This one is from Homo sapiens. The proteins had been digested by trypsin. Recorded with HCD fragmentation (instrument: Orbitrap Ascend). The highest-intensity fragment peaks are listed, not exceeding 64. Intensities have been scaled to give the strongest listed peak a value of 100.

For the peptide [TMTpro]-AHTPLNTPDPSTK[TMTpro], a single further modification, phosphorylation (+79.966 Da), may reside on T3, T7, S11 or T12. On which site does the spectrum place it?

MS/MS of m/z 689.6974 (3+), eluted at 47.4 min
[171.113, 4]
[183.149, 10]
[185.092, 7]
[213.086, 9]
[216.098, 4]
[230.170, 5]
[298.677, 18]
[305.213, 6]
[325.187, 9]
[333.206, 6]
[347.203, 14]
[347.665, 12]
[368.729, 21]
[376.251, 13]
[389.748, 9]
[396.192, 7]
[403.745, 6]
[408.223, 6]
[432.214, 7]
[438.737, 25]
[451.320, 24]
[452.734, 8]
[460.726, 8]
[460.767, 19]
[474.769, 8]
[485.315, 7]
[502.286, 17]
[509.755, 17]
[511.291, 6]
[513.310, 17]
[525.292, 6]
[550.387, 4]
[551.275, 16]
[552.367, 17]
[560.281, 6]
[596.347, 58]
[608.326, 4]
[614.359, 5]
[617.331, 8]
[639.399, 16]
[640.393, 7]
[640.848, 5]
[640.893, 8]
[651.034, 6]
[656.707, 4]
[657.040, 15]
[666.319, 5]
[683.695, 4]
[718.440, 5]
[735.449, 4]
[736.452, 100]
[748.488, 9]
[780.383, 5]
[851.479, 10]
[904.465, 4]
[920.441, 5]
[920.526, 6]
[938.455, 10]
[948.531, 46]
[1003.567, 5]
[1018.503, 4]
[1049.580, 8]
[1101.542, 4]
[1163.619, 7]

The modification sits at T3, so the peptide is [TMTpro]-AHT[Phospho]PLNTPDPSTK[TMTpro]. With the modification on T3 there is a fit to b3^2 at 347.665, b5^2 at 452.734 and b6^2 at 509.755; with it on T7 there is not. y4^2 at 368.729, y4 at 736.452 and y6 at 948.531 will fit T3 but will not fit S11. The ions y4^2 at 368.729, y4 at 736.452 and y6 at 948.531 fit T3 and not T12.

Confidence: 99%
Annotated peaks:
m/z 736.452: y4
m/z 596.347: b3-H3PO4
m/z 948.531: y6
m/z 451.320: y1
m/z 368.729: y4^2
m/z 460.767: b6-H3PO4^2
m/z 298.677: b3-H3PO4^2
m/z 552.367: y2
m/z 509.755: b6^2
m/z 513.310: b2
m/z 551.275: b7-H2O^2
m/z 639.399: y3
m/z 657.040: prec-H3PO4^3
m/z 347.203: b4-H3PO4^2
m/z 376.251: b1
m/z 347.665: b3^2
m/z 851.479: y5
m/z 213.086: int. PD
m/z 325.187: int. PLN
m/z 474.769: y6^2
m/z 617.331: b9-H3PO4^2
m/z 452.734: b5^2
m/z 1049.580: y7
m/z 1163.619: y8
m/z 185.092: int. PS
m/z 396.192: b4^2
m/z 485.315: a2
m/z 920.526: b6-H3PO4
m/z 305.213: whole tag
m/z 403.745: b5-H3PO4^2
m/z 511.291: b7-H3PO4^2
m/z 525.292: y7^2
m/z 560.281: b7^2
m/z 718.440: y4-H2O
m/z 666.319: b9^2
m/z 1018.503: b6
m/z 904.465: b5
m/z 683.695: prec-H2O^3
m/z 216.098: int. NT
m/z 1101.542: b7-H2O